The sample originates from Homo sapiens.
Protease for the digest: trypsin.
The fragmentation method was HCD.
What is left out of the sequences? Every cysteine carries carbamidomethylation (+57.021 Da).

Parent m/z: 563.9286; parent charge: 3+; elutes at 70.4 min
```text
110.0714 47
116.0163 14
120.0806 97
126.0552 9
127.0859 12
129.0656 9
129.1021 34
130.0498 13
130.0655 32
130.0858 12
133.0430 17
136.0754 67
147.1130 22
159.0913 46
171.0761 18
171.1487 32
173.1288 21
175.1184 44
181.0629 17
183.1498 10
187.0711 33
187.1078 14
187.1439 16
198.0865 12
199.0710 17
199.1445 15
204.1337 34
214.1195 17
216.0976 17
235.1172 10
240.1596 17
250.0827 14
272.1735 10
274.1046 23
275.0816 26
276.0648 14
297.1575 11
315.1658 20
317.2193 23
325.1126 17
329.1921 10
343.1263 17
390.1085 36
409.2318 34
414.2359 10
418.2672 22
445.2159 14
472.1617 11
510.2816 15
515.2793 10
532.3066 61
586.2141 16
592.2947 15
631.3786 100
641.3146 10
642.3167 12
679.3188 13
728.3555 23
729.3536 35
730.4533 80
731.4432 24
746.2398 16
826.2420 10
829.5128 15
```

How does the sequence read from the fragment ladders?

The precursor m/z of 563.9286 at charge 3+ translates to a neutral mass of 1688.764 Da.

y series, read from the C-terminus, starting from water plus a proton (19.018):
y1 147.1130: +128.0952 = K
y2 204.1337: +57.0207 = G
y3 317.2193: +113.0856 = L/I
y4 418.2672: +101.0479 = T
y5 532.3066: +114.0394 = N
y6 631.3786: +99.0720 = V
y7 730.4533: +99.0747 = V
y8 829.5128: +99.0595 = V
Remaining mass between the last y ion and MH+: 860.26 = residues not identified by this step

b ions read from the N-terminal end; the starting point is a proton (1.007):
b ion 199.0710: +198.0637 = residues not identified by this step
b ion 343.1263: +144.0553 = possibly G + S
b ion 472.1617: +129.0354 = E
b ion 586.2141: +114.0524 = N
b ion 746.2398: +160.0257 = C(+57.02)

b 746.2398 plus y 829.5128 differs from the neutral mass plus two protons by 115.03 = D

So far the sequence reads <gap 198.0637><gap 144.0553>ENCDVVVNTLGK, with masses in place of the unread parts. I and L are not distinguished.

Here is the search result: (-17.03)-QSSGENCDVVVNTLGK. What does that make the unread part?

(-17.03)-QS weighs 198.064, for the gap of 198.0637.
SG weighs 144.053, for the gap of 144.0553.
Total: 1688.768 Da calculated, 1688.764 Da from the precursor.

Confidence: 99%
Assigned peaks: {"y1": 147.11, "y2": 204.13, "y3": 317.22, "y4": 418.27, "y5": 532.31, "y6": 631.38, "y7": 730.45, "y8": 829.51, "b2": 199.07, "b4": 343.13, "b5": 472.16, "b6": 586.21, "b7": 746.24, "y1-H2O": 129.10, "y1-NH3": 130.09, "y2-NH3": 187.11, "y5-NH3": 515.28, "b2-H2O": 181.06, "b4-H2O": 325.11, "a2": 171.08, "int(SGE)": 274.10, "int(VNT-H2O)": 297.16, "int(VNT)": 315.17, "int(NCD)": 390.11, "int(VVNT)": 414.24, "immonium C(cam)": 133.04}